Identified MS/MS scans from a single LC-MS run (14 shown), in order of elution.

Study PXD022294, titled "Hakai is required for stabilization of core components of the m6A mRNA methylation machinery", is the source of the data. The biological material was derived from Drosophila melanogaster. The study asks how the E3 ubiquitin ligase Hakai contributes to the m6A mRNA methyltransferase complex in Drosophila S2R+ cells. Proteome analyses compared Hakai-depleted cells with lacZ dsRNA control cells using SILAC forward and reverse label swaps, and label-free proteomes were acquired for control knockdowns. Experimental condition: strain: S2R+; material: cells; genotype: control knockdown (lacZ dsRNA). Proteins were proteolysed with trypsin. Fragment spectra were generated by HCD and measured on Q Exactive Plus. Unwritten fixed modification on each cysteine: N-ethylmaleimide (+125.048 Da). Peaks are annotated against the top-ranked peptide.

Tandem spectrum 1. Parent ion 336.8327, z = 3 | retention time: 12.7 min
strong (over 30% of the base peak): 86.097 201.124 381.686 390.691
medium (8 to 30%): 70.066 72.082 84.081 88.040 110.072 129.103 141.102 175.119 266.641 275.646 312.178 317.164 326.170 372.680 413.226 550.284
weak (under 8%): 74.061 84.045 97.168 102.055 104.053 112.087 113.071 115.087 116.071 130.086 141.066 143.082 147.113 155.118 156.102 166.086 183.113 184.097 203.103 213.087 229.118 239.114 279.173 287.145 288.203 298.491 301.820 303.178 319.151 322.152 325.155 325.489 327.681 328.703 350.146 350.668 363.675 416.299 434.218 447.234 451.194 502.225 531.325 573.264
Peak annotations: 74.061 immonium T, 84.045 immonium E-H2O, 86.097 immonium L/I, 88.040 a1, 102.055 immonium E, 110.072 immonium H, 112.087 immonium R-NH3, 175.119 y1, 201.124 a2, 229.118 b2, 239.114 internal TH, 266.641 y4-H2O++, 275.646 y4++, 298.491 y7+++, 312.178 y2, 317.164 y5-H2O++, 326.170 y5++, 381.686 y6-H2O++, 390.691 y6++, 413.226 y3, 447.234 y7++, 550.284 y4
Match: DIETHTHR - 99%
Bonds covered: 7 of 7; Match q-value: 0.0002; Observed mass: 1007.476 Da; Stretches of unproven order: none

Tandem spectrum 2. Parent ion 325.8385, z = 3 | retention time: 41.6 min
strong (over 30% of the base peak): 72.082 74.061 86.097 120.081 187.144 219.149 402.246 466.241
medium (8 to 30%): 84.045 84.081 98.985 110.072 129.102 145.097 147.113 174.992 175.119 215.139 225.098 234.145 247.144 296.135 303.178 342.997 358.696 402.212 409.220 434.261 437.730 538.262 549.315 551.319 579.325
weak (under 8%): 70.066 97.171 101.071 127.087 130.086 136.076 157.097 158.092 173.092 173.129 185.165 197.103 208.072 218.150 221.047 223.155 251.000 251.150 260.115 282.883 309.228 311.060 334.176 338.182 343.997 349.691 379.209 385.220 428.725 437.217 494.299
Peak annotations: 74.061 a1, 86.097 immonium L/I, 110.072 immonium H, 120.081 immonium F, 145.097 a2, 158.092 y1-NH3, 173.092 b2, 175.119 y1, 296.135 internal ASH, 338.182 internal SHL, 349.691 y6-H2O++, 358.696 y6++, 379.209 y3, 402.212 y7++, 409.220 internal ASHL, 428.725 y8-H2O++, 437.730 y8++, 466.241 y4, 579.325 y5
Match: TASHLSGFR - 99%
Bonds covered: 7 of 8; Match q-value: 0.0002; Observed mass: 974.494 Da; Stretches of unproven order: G7-F8

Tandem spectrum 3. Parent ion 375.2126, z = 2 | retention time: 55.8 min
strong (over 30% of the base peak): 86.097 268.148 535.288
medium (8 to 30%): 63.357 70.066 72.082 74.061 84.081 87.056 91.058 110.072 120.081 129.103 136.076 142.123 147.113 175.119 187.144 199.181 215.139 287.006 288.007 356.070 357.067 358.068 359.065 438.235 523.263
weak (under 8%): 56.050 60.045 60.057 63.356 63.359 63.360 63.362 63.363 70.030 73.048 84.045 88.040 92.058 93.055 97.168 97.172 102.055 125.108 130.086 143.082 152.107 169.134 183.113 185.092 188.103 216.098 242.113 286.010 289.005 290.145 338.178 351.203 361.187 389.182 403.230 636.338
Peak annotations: 60.045 immonium S, 70.066 immonium P, 74.061 immonium T, 84.081 immonium K-NH3, 86.097 immonium L/I, 120.081 immonium F, 129.103 y1-H2O, 130.086 y1-NH3, 147.113 y1, 185.092 internal PS, 187.144 a2, 215.139 b2, 242.113 internal PSG, 268.148 y5++, 351.203 y3, 389.182 internal PSGF, 438.235 y4, 535.288 y5, 636.338 y6
Match: LTPSGFK - 99%
Bonds covered: 5 of 6; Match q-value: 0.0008; Observed mass: 748.411 Da; Stretches of unproven order: G5-F6

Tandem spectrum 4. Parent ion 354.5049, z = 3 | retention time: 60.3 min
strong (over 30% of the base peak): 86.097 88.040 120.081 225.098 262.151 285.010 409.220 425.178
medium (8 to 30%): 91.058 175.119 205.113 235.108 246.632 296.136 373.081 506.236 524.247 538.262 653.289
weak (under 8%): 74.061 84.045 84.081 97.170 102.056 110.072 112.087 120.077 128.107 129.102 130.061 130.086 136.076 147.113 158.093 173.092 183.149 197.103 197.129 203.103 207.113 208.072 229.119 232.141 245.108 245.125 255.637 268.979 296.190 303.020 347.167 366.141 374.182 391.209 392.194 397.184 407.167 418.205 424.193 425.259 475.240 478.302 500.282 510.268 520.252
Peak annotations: 84.045 immonium E-H2O, 86.097 immonium L/I, 88.040 immonium D, 102.056 immonium E, 110.072 immonium H, 112.087 immonium R-NH3, 120.081 immonium F, 158.093 y1-NH3, 175.119 y1, 197.103 a2, 205.113 y3++, 207.113 internal FS-CO, 225.098 b2, 229.119 internal ID, 235.108 internal FS, 245.125 y2-NH3, 262.151 y2, 296.136 b3, 391.209 y3-H2O, 392.194 y3-NH3, 397.184 a4, 407.167 b4-H2O, 409.220 y3, 425.178 b4, 506.236 y4-H2O, 510.268 a5, 520.252 b5-H2O, 524.247 y4, 538.262 b5, 653.289 b6
Match: SHAEIDFSR - 99%
Bonds covered: 7 of 8; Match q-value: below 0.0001; Observed mass: 1060.493 Da; Stretches of unproven order: S1-H2

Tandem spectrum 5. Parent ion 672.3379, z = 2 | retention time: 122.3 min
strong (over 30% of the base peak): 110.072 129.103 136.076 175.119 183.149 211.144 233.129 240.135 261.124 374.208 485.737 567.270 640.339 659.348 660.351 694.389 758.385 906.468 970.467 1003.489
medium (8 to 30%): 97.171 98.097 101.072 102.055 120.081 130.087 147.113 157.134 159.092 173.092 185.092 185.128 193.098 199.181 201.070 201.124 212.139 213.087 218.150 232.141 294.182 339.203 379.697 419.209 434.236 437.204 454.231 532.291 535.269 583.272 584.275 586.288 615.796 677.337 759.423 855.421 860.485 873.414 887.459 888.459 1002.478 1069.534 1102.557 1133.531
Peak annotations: 102.055 immonium E, 136.076 immonium Y, 175.119 y1, 183.149 a2, 211.144 b2, 374.208 b3, 379.697 y6++, 419.209 y3, 485.737 y8++, 532.291 y4, 535.269 y9-CH4SO++, 567.270 y9++, 584.275 internal PELPM(+15.99), 586.288 b5, 615.796 y10++, 640.339 precursor-CH4SO++, 694.389 y6-CH4SO, 758.385 y6, 873.414 y7, 906.468 y8-CH4SO, 970.467 y8, 1069.534 y9-CH4SO, 1133.531 y9
Match: LPYPDPELPM(+15.99)R - 99%
Bonds covered: 8 of 10; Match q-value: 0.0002; Observed mass: 1342.661 Da; Stretches of unproven order: P6-E7, P9-M10

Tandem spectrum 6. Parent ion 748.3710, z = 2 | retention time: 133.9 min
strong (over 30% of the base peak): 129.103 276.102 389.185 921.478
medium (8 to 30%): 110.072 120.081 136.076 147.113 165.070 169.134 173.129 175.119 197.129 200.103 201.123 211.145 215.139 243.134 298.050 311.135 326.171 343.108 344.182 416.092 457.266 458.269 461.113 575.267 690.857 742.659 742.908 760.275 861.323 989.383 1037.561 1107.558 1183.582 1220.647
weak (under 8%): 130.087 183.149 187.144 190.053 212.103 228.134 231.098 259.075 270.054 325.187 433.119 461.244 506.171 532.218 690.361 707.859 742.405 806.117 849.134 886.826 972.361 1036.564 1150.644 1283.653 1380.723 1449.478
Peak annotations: 136.076 immonium Y, 175.119 y1, 212.103 b2-CH4SO, 259.075 b2-NH3, 276.102 b2, 325.187 b3-CH4SO, 389.185 b3, 458.269 y4-H2O, 461.244 y8++, 575.267 b4, 921.478 y8, 1107.558 y9, 1220.647 y10
Match: M(+15.99)QLWPGYQTSIR - 90%
Bonds covered: 4 of 11; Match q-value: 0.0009; Observed mass: 1494.727 Da; Stretches of unproven order: M1-Q2, P5-I11

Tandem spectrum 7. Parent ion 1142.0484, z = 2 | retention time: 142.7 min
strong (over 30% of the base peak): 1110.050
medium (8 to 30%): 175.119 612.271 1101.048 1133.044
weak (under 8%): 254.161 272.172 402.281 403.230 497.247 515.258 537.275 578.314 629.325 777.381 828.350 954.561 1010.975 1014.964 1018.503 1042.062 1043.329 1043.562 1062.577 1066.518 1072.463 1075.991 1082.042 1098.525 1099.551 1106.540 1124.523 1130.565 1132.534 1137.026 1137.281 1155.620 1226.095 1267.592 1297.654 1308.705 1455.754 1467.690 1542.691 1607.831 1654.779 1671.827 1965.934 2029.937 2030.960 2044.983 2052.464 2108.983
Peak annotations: 175.119 y1, 254.161 b2, 403.230 y3, 497.247 b4, 612.271 b5, 629.325 y5, 828.350 b7, 954.561 y8, 1110.050 precursor-CH4SO++, 1133.044 precursor-H2O++, 1308.705 y11, 1455.754 y12, 1607.831 y14-CH4SO, 1654.779 b14, 1671.827 y14, 1965.934 y17-CH4SO, 2029.937 y17, 2044.983 b18-CH4SO, 2108.983 b18
Match: RPNEDSEM(+15.99)PQELVIPELDR - 99%
Bonds covered: 9 of 18; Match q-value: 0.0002; Observed mass: 2282.082 Da; Stretches of unproven order: R1-P2, N3-E4, S6-E7, P9-E11, L12-I14, P15-E16, L17-D18

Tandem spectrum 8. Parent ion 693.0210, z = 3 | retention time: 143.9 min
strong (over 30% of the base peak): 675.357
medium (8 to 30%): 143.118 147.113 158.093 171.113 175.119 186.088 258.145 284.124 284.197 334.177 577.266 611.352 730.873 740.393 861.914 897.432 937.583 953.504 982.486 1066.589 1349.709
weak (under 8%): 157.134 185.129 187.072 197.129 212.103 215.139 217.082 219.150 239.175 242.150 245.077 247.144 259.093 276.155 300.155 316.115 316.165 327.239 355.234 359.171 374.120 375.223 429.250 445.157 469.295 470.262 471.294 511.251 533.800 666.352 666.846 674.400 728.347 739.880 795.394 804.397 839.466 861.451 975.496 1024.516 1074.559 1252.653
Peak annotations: 143.118 a2, 147.113 y1, 157.134 internal LA-CO, 171.113 b2, 185.129 internal LA, 187.072 internal AD, 217.082 internal DE-CO, 242.150 internal GLA, 245.077 internal DE, 258.145 y2-H2O, 259.093 internal EE, 276.155 y2, 284.124 internal EPG, 284.197 b3, 300.155 internal LAD, 316.115 internal ADE, 327.239 a4, 355.234 b4, 374.120 internal DEE, 375.223 y3, 445.157 internal ADEE, 470.262 b5, 511.251 internal PGELN, 533.800 y9++, 611.352 y5, 666.352 y12-H2O++, 666.846 y12-NH3++, 675.357 y12++, 728.347 b7, 730.873 y13-H2O++, 739.880 y13++, 740.393 y6, 795.394 y14-H2O++, 804.397 y14++, 839.466 y7, 861.914 y15++, 897.432 y16++, 953.504 y8, 982.486 y18++, 1066.589 y9, 1252.653 y11, 1349.709 y12
Match: LGLADEEPGELNVEHVVEK - 99%
Bonds covered: 16 of 18; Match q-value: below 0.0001; Observed mass: 2076.041 Da; Stretches of unproven order: G9-E10, H15-V16

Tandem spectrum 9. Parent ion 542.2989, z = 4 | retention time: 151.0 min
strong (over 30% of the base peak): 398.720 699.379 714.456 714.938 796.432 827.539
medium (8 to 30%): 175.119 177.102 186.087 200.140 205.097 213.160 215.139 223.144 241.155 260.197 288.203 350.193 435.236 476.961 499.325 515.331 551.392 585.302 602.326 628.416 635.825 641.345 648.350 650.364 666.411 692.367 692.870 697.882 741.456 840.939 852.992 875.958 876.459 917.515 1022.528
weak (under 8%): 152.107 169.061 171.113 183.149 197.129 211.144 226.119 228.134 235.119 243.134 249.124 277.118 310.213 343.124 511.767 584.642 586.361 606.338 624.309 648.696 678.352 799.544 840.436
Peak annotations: 177.102 a2, 200.140 y2-H2O, 205.097 b2, 476.961 y13+++, 499.325 y5, 666.411 y12++, 714.938 y13++, 741.456 y7, 852.992 y15++, 917.515 y16++
Match: FGQEFEPHLNLINKPLAAK - 90%
Bonds covered: 7 of 18; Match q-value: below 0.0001; Observed mass: 2165.166 Da; Stretches of unproven order: F1-G2, F5-E6, H8-I12, N13-K14, P15-K19
Likely also present: KPVLIYLPPNAELR [z=3] - 175.119 y1, 288.203 y2, 551.392 b5, 602.326 y5, 699.379 y6, 714.456 b6, 796.432 y7, 827.539 b7

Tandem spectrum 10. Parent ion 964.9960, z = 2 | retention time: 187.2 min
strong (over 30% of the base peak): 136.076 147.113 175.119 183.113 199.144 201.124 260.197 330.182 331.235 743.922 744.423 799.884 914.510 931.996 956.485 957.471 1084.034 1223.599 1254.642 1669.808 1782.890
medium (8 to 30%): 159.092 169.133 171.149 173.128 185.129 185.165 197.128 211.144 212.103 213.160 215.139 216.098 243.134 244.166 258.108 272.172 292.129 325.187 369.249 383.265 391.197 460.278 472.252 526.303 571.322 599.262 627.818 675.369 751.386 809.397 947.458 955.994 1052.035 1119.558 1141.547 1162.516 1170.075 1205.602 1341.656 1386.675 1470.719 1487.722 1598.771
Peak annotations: 147.113 y1, 260.197 y2, 331.235 y3, 460.278 y4, 599.262 b4, 627.818 b10++, 675.369 y6, 743.922 y13++, 744.423 y13++ isotope, 799.884 b13++, 809.397 b6, 955.994 precursor-H2O++, 956.485 precursor-NH3++, 1141.547 b9, 1254.642 b10, 1341.656 b11, 1598.771 b13, 1669.808 b14, 1782.890 b15
Match: CVDRPIFQGLSQEALK - 99%
Bonds covered: 10 of 15; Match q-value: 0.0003; Observed mass: 1927.977 Da; Stretches of unproven order: C1-D3, P5-I6, F7-G9

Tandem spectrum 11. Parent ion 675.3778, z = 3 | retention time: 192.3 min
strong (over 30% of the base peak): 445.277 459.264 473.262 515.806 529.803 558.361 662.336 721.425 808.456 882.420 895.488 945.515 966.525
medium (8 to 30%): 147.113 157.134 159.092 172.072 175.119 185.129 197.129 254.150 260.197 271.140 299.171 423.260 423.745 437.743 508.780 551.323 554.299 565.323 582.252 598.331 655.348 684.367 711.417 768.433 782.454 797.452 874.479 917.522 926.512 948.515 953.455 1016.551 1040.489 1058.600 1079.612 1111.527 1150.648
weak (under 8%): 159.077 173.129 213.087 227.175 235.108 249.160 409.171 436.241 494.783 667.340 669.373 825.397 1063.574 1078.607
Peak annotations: 147.113 y1, 157.134 internal AI-CO, 159.077 internal AS, 185.129 internal AI, 213.087 internal PD, 235.108 internal YA, 260.197 y2, 299.171 internal IGQ, 409.171 internal ASSY, 437.743 b7++, 445.277 y4, 473.262 b8++, 529.803 b9++, 558.361 y5, 565.323 b10++, 598.331 b5, 669.373 precursor-H2O+++, 711.417 b6, 721.425 y6, 808.456 y7, 874.479 b7, 895.488 y8, 917.522 a8, 945.515 b8, 948.515 y9-H2O, 966.525 y9, 1058.600 b9, 1079.612 y10, 1150.648 y11
Match: TKRPDLYAIASSYIGQLK - 99%
Bonds covered: 12 of 17; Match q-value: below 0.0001; Observed mass: 2023.112 Da; Stretches of unproven order: T1-D5, G15-Q16

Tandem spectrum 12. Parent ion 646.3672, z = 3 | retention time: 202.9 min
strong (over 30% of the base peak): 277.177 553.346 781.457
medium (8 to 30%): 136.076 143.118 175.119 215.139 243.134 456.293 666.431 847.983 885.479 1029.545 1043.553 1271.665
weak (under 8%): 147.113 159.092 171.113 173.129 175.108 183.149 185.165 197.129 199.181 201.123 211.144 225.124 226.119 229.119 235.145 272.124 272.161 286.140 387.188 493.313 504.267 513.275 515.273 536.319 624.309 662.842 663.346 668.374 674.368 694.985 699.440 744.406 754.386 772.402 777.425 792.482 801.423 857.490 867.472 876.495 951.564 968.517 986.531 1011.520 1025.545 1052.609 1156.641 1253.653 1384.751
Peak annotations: 143.118 internal GI-CO, 171.113 internal GI, 175.119 y1, 183.149 internal LP-CO, 201.123 internal ID-CO, 211.144 internal LP, 215.139 a2, 225.124 b2-H2O, 229.119 internal ID, 243.134 b2, 272.161 internal LTG, 277.177 y5++, 286.140 internal GID, 387.188 internal TGID, 456.293 y4, 513.275 b9-H2O++, 536.319 y5-NH3, 553.346 y5, 666.431 y6, 744.406 a6, 754.386 b6-H2O, 772.402 b6, 781.457 y7, 847.983 y15++, 857.490 a7, 867.472 b7-H2O, 885.479 b7, 951.564 y9, 968.517 b8-H2O, 986.531 b8, 1025.545 b9-H2O, 1043.553 b9, 1052.609 y10, 1156.641 b10, 1253.653 b11-H2O, 1271.665 b11, 1384.751 b12
Match: ELPREFLTGIDLPPAIR - 99%
Bonds covered: 10 of 16; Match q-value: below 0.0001; Observed mass: 1936.080 Da; Stretches of unproven order: E1-L2, P3-F6, P14-I16

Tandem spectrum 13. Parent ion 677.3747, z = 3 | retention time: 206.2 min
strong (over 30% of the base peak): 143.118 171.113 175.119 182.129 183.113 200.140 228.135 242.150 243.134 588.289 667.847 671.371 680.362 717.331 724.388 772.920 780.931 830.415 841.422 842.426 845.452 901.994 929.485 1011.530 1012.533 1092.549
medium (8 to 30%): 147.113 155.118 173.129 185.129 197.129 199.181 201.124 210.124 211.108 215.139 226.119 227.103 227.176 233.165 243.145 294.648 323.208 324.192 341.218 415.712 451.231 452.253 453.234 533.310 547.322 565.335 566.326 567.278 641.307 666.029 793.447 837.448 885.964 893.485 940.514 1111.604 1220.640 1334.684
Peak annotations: 175.119 y1, 199.181 internal II-CO, 200.140 a2, 210.124 b2-H2O, 211.108 b2-NH3, 215.139 internal LE-CO, 226.119 y3++, 227.176 internal II, 228.135 b2, 243.134 internal LE, 243.145 internal NK, 294.648 y4++, 323.208 b3-H2O, 324.192 b3-NH3, 341.218 b3, 415.712 y6++, 451.231 y3, 452.253 b4-H2O, 453.234 b4-NH3, 565.335 b5-H2O, 588.289 y4, 667.847 y10++, 671.371 precursor-H2O+++, 717.331 y5, 724.388 y11++, 780.931 y12++, 793.447 b7-NH3, 830.415 y6, 845.452 y13++, 893.485 y14-NH3++, 901.994 y14++, 929.485 y7, 1092.549 y8, 1220.640 y9, 1334.684 y10
Match: QVLEIINKYVLEHFER - 99%
Bonds covered: 13 of 15; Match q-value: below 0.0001; Observed mass: 2029.102 Da; Stretches of unproven order: Q1-V2, F14-E15

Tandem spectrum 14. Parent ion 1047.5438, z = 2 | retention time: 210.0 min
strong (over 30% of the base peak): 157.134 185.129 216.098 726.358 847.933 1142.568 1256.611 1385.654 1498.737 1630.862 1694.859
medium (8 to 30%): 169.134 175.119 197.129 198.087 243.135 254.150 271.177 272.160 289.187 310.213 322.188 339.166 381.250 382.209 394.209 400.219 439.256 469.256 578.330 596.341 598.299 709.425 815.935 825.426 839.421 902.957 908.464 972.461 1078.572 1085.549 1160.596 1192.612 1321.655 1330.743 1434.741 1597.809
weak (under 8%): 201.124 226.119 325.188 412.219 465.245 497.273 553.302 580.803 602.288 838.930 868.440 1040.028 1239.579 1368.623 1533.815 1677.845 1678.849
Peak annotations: 157.134 a2, 169.134 internal PV-CO, 175.119 y1, 185.129 b2, 197.129 internal PV, 198.087 internal SQ-H2O, 201.124 internal LS, 216.098 internal SQ, 226.119 internal QP, 243.135 internal LE, 254.150 b3-H2O, 272.160 b3, 310.213 internal PVL, 322.188 y2, 325.188 internal QPV, 382.209 b4-H2O, 400.219 b4, 412.219 internal SQPV, 439.256 internal PVLE, 469.256 y3, 497.273 b5, 553.302 internal PVLEN, 578.330 b6-H2O, 596.341 b6, 598.299 y4, 709.425 b7, 726.358 y5, 815.935 y14-CH4SO++, 825.426 y6, 838.930 y14-H2O++, 839.421 y14-NH3++, 847.933 y14++, 902.957 y15-H2O++, 908.464 y7-CH4SO, 972.461 y7, 1078.572 y9-CH4SO, 1085.549 y8, 1142.568 y9, 1192.612 y10-CH4SO, 1239.579 y10-NH3, 1256.611 y10, 1321.655 y11-CH4SO, 1368.623 y11-NH3, 1385.654 y11, 1434.741 y12-CH4SO, 1498.737 y12, 1533.815 y13-CH4SO, 1597.809 y13, 1630.862 y14-CH4SO, 1677.845 y14-NH3, 1678.849 y14-NH3 isotope, 1694.859 y14
Match: ALSQPVLENGLM(+15.99)VQEFFR - 90%
Bonds covered: 16 of 17; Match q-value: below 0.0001; Observed mass: 2093.073 Da; Stretches of unproven order: A1-L2